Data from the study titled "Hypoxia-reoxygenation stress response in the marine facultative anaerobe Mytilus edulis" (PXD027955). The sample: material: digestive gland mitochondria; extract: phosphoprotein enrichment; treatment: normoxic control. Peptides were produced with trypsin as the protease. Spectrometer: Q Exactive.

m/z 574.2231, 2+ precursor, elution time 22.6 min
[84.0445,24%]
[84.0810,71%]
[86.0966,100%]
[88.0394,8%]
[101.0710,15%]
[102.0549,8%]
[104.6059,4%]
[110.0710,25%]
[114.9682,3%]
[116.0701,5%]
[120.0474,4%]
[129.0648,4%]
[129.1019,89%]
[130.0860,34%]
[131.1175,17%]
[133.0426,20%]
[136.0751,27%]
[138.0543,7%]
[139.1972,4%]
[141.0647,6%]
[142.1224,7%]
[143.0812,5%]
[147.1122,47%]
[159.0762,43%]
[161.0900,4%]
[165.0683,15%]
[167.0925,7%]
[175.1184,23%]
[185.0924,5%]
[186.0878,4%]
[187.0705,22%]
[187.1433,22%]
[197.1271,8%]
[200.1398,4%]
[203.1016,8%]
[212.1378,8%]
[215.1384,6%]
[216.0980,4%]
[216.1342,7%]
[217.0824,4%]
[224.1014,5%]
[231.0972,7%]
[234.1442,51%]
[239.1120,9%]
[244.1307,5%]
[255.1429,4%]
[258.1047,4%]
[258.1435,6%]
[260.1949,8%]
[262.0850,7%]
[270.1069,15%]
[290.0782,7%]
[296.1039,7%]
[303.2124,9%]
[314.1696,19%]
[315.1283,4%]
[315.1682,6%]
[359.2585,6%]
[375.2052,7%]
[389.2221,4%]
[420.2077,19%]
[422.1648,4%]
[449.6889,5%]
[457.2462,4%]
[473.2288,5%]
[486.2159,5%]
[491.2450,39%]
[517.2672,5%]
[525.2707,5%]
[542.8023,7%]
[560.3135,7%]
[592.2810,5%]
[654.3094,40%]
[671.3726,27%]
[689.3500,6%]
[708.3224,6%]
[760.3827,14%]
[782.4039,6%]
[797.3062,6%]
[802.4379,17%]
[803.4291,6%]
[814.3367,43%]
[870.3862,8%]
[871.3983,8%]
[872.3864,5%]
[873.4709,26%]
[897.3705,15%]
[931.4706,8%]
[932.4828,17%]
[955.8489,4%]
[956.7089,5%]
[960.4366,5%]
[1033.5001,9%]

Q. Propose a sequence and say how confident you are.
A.
1. DAM[Oxidation]C[Carbamidomethyl]YAGESK: 0.99

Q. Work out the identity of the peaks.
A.
- 84.0445: imm. E-H2O
- 84.0810: imm. K-NH3
- 88.0394: a(1)
- 102.0549: imm. E
- 129.1019: y(1)-H2O
- 130.0860: y(1)-NH3
- 133.0426: imm. C(cam)
- 136.0751: imm. Y
- 147.1122: y(1)
- 159.0762: a(2)
- 187.0705: b(2)
- 216.1342: y(2)-H2O
- 234.1442: y(2)
- 270.1069: b(3)-CH4SO
- 420.2077: y(4)
- 491.2450: y(5)
- 654.3094: y(6)
- 797.3062: y(7)-NH3
- 814.3367: y(7)
- 897.3705: y(8)-CH4SO